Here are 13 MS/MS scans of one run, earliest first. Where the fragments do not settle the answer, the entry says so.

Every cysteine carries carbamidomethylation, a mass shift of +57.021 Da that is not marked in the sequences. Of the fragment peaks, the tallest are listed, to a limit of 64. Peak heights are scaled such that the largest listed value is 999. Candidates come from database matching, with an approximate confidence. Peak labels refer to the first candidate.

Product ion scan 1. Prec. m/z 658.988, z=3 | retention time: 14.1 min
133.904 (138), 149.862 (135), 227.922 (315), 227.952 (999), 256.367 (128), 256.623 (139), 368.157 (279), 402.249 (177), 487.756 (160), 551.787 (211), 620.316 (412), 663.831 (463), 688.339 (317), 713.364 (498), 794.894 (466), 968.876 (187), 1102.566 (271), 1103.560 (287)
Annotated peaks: y3+ +QVR (402.25) | y6+ +GND (688.34) | y9++ +TGK (487.76) | y11+ +GA (1102.57) | y11++ (551.79) | y12++ +H (620.32) | y13++ +S (663.83) | y14++ +V (713.36) | y15++ +Y (794.89) | b4-H2O+ (368.16)
Best candidate: EGAQYVSHGATGKGNDQVR isolated at M+1 (prob. 90%)
Modifications: none | Backbone bonds with an ion: 8 of 18 | Neutral mass: 1973.942 Da (M+1 peak) | Order not shown by the fragments: E1-Q4, G9-A10, T11-K13, G14-D16, Q17-R19

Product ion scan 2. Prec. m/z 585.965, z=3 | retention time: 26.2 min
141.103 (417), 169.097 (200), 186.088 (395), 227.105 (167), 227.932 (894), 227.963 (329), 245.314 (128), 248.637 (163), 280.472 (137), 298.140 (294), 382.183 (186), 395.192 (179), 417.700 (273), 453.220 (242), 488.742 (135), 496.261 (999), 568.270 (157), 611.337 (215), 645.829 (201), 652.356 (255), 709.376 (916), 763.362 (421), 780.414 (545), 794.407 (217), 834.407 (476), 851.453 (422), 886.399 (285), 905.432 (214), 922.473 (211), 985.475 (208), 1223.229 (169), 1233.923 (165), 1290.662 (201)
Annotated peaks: y4+ (496.26) | y4++ (248.64) | y6+ +GV (652.36) | y7+ +G (709.38) | y8+ +A (780.41) | y9+ +A (851.45) | y10+ +A (922.47) | y14+ (1290.66) | y14++ (645.83) | y17++ +PEA (794.41) | b2+ +AP (169.10) | b4+ +PE (395.19) | b8+ (763.36) | b9+ +A (834.41) | b10+ +A (905.43) | y3-NH3+ (382.18) | y11-NH3++ (488.74) | a2+ (141.10) | internal AGG (186.09) | internal PE (227.11) | internal PEA (298.14)
Best candidate: APPEAPEAAAAAGGVPSHR (prob. 98%)
Modifications: none | Backbone bonds with an ion: 10 of 18 | Neutral mass: 1754.873 Da | Specificity: one end was not made by the enzyme | Order not shown by the fragments: A1-P2, P3-E4, P6-A8, G14-V15, P16-R19

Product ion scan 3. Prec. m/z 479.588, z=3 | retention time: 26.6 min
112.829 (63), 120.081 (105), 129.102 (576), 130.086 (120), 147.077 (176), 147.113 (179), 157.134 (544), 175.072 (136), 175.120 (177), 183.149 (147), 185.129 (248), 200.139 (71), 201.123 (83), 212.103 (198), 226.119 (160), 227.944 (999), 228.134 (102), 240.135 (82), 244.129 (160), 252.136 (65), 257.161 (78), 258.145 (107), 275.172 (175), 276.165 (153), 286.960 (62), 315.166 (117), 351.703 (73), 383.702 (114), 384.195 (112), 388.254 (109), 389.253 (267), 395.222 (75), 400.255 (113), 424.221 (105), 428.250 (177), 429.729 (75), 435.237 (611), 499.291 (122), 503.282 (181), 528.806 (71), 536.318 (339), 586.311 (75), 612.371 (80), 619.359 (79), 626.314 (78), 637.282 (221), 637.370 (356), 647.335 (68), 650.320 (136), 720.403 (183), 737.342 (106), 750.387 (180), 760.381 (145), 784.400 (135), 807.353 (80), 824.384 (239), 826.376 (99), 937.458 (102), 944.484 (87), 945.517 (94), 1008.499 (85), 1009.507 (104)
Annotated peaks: y1+ +K (147.11) | y2+ +Q (275.17) | y3+ +L (388.25) | y4+ +D (503.28) | y5+ +M[Oxidation] (650.32) | y6+ +S (737.34) | y7+ +S (824.38) | y8+ +L (937.46) | y9+ +A (1008.50) | y11++ +DK (626.31) | b2+ +AL (185.13) | b4+ +DK (428.25) | b5+ +A (499.29) | b6+ +L (612.37) | y1-H2O+ (129.10) | y1-NH3+ (130.09) | y2-H2O+ (257.16) | y2-NH3+ (258.15) | y7-CH4SO+ (760.38) | y7-NH3+ (807.35) | a2+ (157.13) | a4+ (400.26) | internal DKA (315.17) | y9+ M+1 (1009.51)
Best candidate: ALDKALSSM[Oxidation]DLQK isolated at M+1 (prob. 99%)
Modifications: oxidation on M9 | Backbone bonds with an ion: 10 of 12 | Neutral mass: 1435.742 Da (M+1 peak) | Order not shown by the fragments: A1-L2, D3-K4

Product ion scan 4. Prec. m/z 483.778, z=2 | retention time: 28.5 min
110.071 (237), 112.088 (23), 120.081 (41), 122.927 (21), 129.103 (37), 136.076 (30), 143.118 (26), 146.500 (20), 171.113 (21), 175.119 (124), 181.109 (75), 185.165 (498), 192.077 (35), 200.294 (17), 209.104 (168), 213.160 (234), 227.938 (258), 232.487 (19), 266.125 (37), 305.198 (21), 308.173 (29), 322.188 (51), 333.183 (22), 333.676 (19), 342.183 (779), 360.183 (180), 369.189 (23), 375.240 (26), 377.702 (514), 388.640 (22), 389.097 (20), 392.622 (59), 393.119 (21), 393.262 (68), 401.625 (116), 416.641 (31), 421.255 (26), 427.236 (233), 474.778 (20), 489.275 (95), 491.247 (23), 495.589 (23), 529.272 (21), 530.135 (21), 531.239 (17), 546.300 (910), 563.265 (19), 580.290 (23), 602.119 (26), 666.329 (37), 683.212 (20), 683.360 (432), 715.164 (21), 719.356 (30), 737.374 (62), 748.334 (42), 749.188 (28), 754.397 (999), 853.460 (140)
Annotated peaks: y1+ +R (175.12) | y3+ +SL (375.24) | y4+ +N (489.28) | y5+ +G (546.30) | y6+ +H (683.36) | y6++ (342.18) | y7+ +A (754.40) | y7++ (377.70) | y8+ +V (853.46) | y8++ (427.24) | b2+ +IV (213.16) | b4+ +AH (421.26) | y5-NH3+ (529.27) | y6-NH3+ (666.33) | y7-NH3+ (737.37) | y7-NH3++ (369.19) | a2+ (185.17) | a4+ (393.26) | precursor-H2O++ (474.78) | internal VA-CO (143.12) | internal VA (171.11) | internal AH-CO (181.11) | internal AH (209.10) | internal AHG (266.13) | internal VAH (308.17) | immonium H (110.07) | immonium R-NH3 (112.09)
Best candidate: IVAHGNSLR (prob. 99%)
Modifications: none | Backbone bonds with an ion: 7 of 8 | Neutral mass: 965.541 Da | Specificity: one end was not made by the enzyme | Order not shown by the fragments: S7-L8

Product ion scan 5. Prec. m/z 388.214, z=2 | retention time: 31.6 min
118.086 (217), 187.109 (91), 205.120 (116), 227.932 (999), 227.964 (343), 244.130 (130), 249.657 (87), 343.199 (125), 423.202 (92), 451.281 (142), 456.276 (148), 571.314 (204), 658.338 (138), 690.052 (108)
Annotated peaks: y1+ +V (118.09) | y2+ +S (205.12) | b2+ +SV (187.11) | b3+ +G (244.13) | b4+ +V (343.20) | b6+ +EV (571.31) | b7+ +S (658.34)
Best candidate: SVGVEVSV (prob. 99%)
Modifications: none | Backbone bonds with an ion: 5 of 7 | Neutral mass: 774.413 Da | Specificity: one end was not made by the enzyme | Order not shown by the fragments: S1-V2, E5-V6

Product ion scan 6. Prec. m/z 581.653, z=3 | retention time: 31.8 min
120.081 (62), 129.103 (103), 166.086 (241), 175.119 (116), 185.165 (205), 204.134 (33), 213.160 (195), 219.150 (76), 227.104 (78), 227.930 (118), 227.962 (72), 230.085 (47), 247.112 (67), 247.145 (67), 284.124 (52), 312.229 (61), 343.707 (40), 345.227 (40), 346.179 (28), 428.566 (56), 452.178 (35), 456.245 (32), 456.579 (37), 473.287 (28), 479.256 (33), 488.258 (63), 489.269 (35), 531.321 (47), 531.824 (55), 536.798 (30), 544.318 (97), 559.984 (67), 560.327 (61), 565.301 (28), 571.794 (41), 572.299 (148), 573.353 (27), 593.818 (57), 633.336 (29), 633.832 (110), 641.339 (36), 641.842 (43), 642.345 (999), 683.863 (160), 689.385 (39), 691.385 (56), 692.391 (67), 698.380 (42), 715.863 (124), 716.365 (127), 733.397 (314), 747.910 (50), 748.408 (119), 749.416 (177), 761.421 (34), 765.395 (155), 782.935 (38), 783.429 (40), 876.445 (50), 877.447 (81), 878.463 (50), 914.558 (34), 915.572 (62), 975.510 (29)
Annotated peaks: y1+ +R (175.12) | y5++ (343.71) | y9++ (536.80) | y11++ +GG (593.82) | y12++ +P (642.35) | y13++ +M[Oxidation] (715.86) | y14++ +V (765.40) | b2+ +IV (213.16) | b3+ +V (312.23) | y6-H2O+ (783.43) | y12-H2O++ (633.34) | y12-NH3++ (633.83) | y13-CH4SO++ (683.86) | y14-CH4SO++ (733.40) | a2+ (185.17) | precursor-CH4SO+++ (559.98) | internal VVM[Oxidation] (346.18) | y13++ M+1 (716.37)
Best candidate: IVVM[Oxidation]PGGGITDRNLQR isolated at M+1 (prob. 99%)
Modifications: oxidation on M4 | Backbone bonds with an ion: 7 of 15 | Neutral mass: 1741.937 Da (M+1 peak) | Order not shown by the fragments: I1-V2, G8-D11, R12-Q15

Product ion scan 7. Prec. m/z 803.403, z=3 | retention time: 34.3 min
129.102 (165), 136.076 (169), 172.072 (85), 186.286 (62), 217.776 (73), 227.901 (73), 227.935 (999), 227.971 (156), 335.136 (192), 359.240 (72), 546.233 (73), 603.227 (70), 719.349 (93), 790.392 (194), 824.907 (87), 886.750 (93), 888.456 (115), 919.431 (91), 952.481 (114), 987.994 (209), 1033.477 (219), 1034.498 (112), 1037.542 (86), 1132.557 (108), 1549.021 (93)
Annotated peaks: no assignments
Best candidate: unknown
Neutral mass: 2407.187 Da

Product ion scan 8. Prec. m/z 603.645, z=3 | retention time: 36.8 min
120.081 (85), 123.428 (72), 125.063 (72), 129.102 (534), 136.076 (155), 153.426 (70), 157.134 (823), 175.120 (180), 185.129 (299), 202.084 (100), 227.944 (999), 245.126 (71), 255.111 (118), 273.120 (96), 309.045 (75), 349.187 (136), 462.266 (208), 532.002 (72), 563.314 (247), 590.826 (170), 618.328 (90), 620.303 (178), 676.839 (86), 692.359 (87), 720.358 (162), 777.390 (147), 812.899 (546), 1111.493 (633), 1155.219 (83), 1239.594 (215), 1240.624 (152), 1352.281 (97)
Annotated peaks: y1+ +R (175.12) | y3+ +SS (349.19) | y4+ +L (462.27) | y5+ +T (563.31) | y6+ +E (692.36) | y9+ +SW[Dioxidation]N (1111.49) | y10+ +K (1239.59) | y10++ (620.30) | y11++ +L (676.84) | y12++ +S (720.36) | y13++ +N (777.39) | y14++ +A (812.90) | b2+ +AI (185.13) | y2-NH3+ (245.13) | a2+ (157.13) | internal NS (202.08) | internal ANS-H2O (255.11) | internal ANS (273.12)
Best candidate: AIANSLKSW[Dioxidation]NETLSSR (prob. 85%); or other (prob. 15%)
Modifications: dioxidation on W9 | Backbone bonds with an ion: 11 of 15 | Neutral mass: 1807.913 Da | Order not shown by the fragments: A1-I2, S8-N10

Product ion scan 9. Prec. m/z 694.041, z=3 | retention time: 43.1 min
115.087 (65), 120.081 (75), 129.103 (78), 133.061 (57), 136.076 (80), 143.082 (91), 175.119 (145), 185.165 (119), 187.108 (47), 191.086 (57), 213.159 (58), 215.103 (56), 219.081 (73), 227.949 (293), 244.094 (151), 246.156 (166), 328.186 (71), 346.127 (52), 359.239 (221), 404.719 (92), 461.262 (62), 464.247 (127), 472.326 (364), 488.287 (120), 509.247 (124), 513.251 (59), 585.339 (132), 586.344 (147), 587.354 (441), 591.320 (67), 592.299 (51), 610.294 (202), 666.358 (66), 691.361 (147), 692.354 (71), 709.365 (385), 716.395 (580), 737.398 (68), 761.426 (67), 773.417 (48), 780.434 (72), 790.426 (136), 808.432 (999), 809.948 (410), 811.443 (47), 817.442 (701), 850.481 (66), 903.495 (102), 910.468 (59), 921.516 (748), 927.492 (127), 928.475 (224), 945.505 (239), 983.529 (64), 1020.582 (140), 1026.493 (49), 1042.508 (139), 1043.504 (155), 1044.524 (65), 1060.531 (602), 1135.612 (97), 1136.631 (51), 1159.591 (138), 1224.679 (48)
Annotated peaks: y1+ +R (175.12) | y2+ +A (246.16) | y3+ +L (359.24) | y4+ +I (472.33) | y5+ +D (587.35) | y6+ +E (716.40) | y7+ +T (817.44) | y8+ +Q (945.51) | y9+ +D (1060.53) | y10+ +V (1159.59) | b2+ +AA (143.08) | b6+ (509.25) | b7+ +T (610.29) | b8+ +V (709.37) | b9+ +V (808.43) | b9++ (404.72) | b10+ +L (921.52) | b10++ (461.26) | b11+ +V (1020.58) | b12+ +D (1135.61) | y8-H2O+ (927.49) | y8-NH3+ (928.48) | y8-H2O++ (464.25) | y9-H2O+ (1042.51) | y9-NH3+ (1043.50) | b9-H2O+ (790.43) | a2+ (115.09) | a9+ (780.43) | internal VL-CO (185.17) | internal VD-CO (187.11) | internal VL (213.16) | internal VD (215.10) | internal DQ (244.09) | internal LVD (328.19) | internal TED (346.13)
Best candidate: AAATGHTVVLVDQTEDILAR (prob. 99%)
Modifications: none | Backbone bonds with an ion: 15 of 19 | Neutral mass: 2079.101 Da | Specificity: one end was not made by the enzyme | Order not shown by the fragments: A3-H6

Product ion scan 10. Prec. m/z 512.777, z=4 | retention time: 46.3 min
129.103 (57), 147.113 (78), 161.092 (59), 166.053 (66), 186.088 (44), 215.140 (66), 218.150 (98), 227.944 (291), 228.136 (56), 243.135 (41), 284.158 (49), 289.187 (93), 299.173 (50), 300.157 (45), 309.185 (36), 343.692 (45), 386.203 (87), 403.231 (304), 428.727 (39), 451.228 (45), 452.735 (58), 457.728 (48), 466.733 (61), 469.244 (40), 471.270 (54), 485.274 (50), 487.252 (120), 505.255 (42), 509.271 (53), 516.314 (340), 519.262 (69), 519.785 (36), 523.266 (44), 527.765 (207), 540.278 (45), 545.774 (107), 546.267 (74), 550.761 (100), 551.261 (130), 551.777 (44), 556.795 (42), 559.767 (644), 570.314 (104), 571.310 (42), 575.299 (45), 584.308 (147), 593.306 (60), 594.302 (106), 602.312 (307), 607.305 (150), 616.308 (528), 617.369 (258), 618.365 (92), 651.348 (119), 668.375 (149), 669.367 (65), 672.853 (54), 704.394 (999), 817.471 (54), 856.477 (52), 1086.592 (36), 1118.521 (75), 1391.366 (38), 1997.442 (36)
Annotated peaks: y1+ +K (147.11) | y2+ +A (218.15) | y3+ +A (289.19) | y4+ +N (403.23) | y5+ +L (516.31) | y6++ +T (309.19) | y7+ +S (704.39) | y8+ +I (817.47) | b8++ (466.73) | b10+ +GE (1118.52) | b10++ (559.77) | b11++ +L (616.31) | b12++ +I (672.85) | y1-H2O+ (129.10) | y4-NH3+ (386.20) | y7-H2O++ (343.69) | b8-H2O++ (457.73) | b10-H2O++ (550.76) | b11-H2O++ (607.31) | internal NA (186.09) | internal TL (215.14) | internal LN (228.14) | internal EL (243.14) | internal LNA (299.17) | internal LGE (300.16) | b10-H2O++ M+1 (551.26)
Best candidate: M[Oxidation]N[Deamidated]GRKNTLGELISTLNAAK (prob. 80%); or M[Oxidation]NGRKN[Deamidated]TLGELISTLNAAK (prob. 15%)
Localization is not certain.
Neutral mass: 2047.079 Da

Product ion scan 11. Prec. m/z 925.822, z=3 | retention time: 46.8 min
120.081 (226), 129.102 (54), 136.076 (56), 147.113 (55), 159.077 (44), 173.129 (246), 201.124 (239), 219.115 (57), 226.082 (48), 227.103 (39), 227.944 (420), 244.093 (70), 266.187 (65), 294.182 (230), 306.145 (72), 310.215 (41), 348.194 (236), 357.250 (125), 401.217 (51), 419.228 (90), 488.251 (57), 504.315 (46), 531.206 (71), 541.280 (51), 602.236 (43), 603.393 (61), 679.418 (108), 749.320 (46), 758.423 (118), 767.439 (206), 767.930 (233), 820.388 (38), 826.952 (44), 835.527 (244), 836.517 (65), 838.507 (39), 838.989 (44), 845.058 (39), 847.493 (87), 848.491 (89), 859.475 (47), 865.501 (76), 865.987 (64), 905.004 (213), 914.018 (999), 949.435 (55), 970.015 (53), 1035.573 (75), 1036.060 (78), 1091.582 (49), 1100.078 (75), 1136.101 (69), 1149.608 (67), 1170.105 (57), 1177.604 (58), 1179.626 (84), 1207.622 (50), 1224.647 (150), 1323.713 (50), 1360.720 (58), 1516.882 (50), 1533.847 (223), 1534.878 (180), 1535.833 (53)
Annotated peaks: y1+ +K (147.11) | y3+ +PL (357.25) | y6+ +PPQ (679.42) | y7+ +R (835.53) | y10+ +GNW[Dioxidation] (1224.65) | y11+ +V (1323.71) | y13+ +PL (1533.85) | y13++ (767.44) | y15++ +PV (865.50) | y16++ +P (914.02) | y18++ +NE (1035.57) | y19++ +E (1100.08) | b2+ +SI (201.12) | b3+ +F (348.19) | b4+ +A (419.23) | b8+ (820.39) | b9+ +E (949.44) | y1-H2O+ (129.10) | y10-NH3+ (1207.62) | y17-NH3++ (970.02) | y19-NH3++ (1091.58) | y21-H2O++ (1170.11) | b4-H2O+ (401.22) | b5-H2O+ (488.25) | a2+ (173.13) | internal AS (159.08) | internal FA (219.12) | internal EN-H2O (226.08) | internal EP (227.10) | internal EN (244.09) | internal PPV (294.18) | internal FAS (306.15) | internal VPL (310.22) | immonium F (120.08)
Best candidate: SIFASAENEPPVPLVGNW[Dioxidation]RPPQPLK (prob. 85%); or other (prob. 15%)
Modifications: dioxidation on W18 | Backbone bonds with an ion: 15 of 24 | Neutral mass: 2774.444 Da | Order not shown by the fragments: S1-I2, S5-A6, P11-V12, P13-L14, G16-W18, P20-Q22, P23-L24

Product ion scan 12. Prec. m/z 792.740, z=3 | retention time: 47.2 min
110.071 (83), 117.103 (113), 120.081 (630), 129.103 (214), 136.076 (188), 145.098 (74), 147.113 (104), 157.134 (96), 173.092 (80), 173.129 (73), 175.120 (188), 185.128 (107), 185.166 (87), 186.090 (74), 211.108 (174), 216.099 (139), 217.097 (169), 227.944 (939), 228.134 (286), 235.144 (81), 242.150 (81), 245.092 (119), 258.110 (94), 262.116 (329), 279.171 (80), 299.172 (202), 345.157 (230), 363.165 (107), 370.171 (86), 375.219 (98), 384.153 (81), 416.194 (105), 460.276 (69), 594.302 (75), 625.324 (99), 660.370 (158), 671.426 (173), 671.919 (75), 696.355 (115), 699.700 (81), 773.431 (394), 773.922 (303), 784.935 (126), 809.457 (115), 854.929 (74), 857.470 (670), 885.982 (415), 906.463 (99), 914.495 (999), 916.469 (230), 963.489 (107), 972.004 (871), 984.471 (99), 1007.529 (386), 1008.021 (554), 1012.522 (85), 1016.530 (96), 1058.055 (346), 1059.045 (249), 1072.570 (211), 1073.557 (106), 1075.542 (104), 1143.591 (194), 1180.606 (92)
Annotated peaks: y1+ +R (175.12) | y7++ (460.28) | y11++ (660.37) | y13++ +PE (773.43) | y15++ +PA (857.47) | y16++ +G (885.98) | y17++ +G (914.50) | y18++ +N[Deamidated] (972.00) | y19++ +A (1007.53) | y20++ +T (1058.06) | b2+ +FN (262.12) | b3+ +T (363.17) | y18-NH3++ (963.49) | b2-NH3+ (245.09) | b3-H2O+ (345.16) | b4-H2O+ (416.19) | b17-H2O++ (854.93) | internal TA-CO (145.10) | internal AI-CO (157.13) | internal TA (173.09) | internal AI (185.13) | internal NT (216.10) | internal QI (242.15) | immonium F (120.08)
Best candidate: FNTAN[Deamidated]GGPAPEAITDRIFQISR (prob. 90%)
Modifications: deamidation on N5 | Backbone bonds with an ion: 10 of 21 | Neutral mass: 2375.198 Da | Order not shown by the fragments: F1-N2, P8-A9, P10-E11, A12-D15, R16-S21

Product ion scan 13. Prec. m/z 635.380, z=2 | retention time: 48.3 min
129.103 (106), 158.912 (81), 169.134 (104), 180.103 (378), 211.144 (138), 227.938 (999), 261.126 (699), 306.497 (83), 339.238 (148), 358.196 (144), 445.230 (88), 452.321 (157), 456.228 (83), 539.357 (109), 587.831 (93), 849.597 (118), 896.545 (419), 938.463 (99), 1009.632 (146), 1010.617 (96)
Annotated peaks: y3+ +PLQ[Deamidated] (358.20) | y4+ +S (445.23) | y8+ (896.55) | y9+ +I (1009.63) | b2+ +IM[Oxidation] (261.13) | internal PLK (339.24) | internal IPLK (452.32) | internal PLKIS (539.36)
Best candidate: IM[Oxidation]IPLKISPLQ[Deamidated] (prob. 80%); or other (prob. 20%)
Neutral mass: 1268.745 Da

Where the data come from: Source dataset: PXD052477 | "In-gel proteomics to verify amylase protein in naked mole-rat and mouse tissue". Organisms in this study: Mus musculus and Heterocephalus glaber. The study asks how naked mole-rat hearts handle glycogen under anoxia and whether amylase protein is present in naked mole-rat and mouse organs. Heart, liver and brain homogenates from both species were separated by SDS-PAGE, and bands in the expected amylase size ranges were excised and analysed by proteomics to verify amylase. Experimental condition: extract: in-gel tryptic digest. Protease for the digest: trypsin. Spectra were acquired by HCD fragmentation; the instrument was Orbitrap Exploris 480.